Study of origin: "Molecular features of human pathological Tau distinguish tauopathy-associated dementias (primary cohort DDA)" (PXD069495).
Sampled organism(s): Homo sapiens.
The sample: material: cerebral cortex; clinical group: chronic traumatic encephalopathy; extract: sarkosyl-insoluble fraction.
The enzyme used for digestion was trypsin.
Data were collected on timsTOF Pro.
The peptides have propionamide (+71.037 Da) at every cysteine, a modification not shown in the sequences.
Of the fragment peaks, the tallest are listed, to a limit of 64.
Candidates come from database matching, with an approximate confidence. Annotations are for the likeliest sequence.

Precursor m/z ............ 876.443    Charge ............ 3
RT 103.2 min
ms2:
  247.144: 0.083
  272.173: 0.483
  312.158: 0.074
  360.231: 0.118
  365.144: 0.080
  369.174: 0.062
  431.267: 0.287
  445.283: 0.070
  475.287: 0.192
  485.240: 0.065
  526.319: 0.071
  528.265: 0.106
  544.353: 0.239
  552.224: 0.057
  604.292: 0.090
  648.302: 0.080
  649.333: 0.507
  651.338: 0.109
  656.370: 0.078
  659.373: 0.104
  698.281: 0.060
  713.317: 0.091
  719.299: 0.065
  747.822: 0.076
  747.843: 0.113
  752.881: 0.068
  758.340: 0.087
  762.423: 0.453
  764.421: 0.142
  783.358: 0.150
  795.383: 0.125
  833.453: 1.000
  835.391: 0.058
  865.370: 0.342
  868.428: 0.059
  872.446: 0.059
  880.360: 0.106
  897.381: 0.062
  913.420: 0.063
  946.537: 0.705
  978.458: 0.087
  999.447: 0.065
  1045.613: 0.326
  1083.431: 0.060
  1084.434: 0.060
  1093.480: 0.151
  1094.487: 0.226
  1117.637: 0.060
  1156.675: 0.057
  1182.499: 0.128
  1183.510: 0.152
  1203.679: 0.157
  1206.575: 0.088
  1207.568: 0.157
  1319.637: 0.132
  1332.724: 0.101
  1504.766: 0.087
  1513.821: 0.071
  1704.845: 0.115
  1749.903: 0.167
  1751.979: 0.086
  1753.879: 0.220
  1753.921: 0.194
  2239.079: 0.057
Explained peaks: {"y4": 475.287, "y5": 649.333, "y6": 762.423, "y7": 833.453, "y8": 946.537, "y9": 1045.613, "y11": 1203.679, "y12": 1332.724, "b7": 698.281, "b9": 897.381, "b11": 1083.431, "b12": 1182.499, "y14-NH3^2": 764.421, "b9-NH3": 880.360, "b11 M+1": 1084.434, "b12 M+1": 1183.510}
Leading candidate: GGYFSGEQAGEVLESAVLALCSQLK 99%
Calculated monoisotopic mass: 2626.2949 Da
Matched intensity: 43%
Backbone bonds with an ion: 12 of 24
From protein: Peroxisomal acyl-coenzyme A oxidase 3 (ACOX3, O15254)
Protein positions: 610-634